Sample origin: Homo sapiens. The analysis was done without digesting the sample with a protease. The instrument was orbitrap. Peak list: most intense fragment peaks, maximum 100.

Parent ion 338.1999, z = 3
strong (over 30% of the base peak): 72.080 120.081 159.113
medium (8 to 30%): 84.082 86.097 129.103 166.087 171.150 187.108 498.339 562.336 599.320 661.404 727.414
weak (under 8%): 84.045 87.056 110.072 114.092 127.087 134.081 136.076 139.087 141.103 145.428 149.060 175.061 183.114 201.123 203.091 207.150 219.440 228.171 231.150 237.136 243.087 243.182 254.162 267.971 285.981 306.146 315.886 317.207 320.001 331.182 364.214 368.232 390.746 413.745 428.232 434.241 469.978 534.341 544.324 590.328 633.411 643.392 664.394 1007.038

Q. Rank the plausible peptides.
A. SVVKKTGFF (probable)

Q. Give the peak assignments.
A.
ion	m/z
a2	159.11
immonium F	120.08
immonium V	72.08
y1	166.09
immonium K-NH3	84.08
b2	187.11
y6	727.41
y5	599.32
internal KTGF	434.24
internal VK	228.17
y7++	413.75
y6++	364.21
internal TGF	306.15

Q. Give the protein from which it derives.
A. Polyphosphoinositide phosphatase (FIG4, Q92562), residues 439 to 447.

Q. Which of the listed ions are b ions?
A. b2.